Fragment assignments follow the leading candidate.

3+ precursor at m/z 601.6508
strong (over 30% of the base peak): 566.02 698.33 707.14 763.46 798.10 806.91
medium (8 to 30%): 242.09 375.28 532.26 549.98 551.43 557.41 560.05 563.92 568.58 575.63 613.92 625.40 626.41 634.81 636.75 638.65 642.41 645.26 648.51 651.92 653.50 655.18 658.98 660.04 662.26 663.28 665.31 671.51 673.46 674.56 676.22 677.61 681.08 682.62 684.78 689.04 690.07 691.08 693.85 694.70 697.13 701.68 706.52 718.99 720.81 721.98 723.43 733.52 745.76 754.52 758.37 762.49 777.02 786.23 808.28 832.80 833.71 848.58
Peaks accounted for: y7 = 762.49; b11++ = 642.41; b12++ +E = 707.14; b13++ +L = 763.46; b14++ +S = 806.91; b14-H2O++ = 798.10; b12-H2O++ or b12-NH3++ = 698.33
Peptide matches:
  DKVQKLEAEIEELSTA (confidence 0.90)
Elemental formula: C77H131N19O30; Theoretical neutral mass: 1801.9309 Da; Intensity explained: 26%; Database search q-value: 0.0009; Protein: Uncharacterized ABC transporter ATP-binding protein C16H5.08c (SPBC16H5.08c, O42943); Organism: Schizosaccharomyces pombe

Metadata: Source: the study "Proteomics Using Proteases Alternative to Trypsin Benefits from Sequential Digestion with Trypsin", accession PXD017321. Species sampled: Schizosaccharomyces pombe OY26. Sample conditions: strain: oy26; material: whole cell lysate; extract: in-gel digest with AspN. Cleavage enzyme: Asp-N. These are CID spectra acquired on LTQ Orbitrap Elite. Fragment tolerance: 0.5 m/z.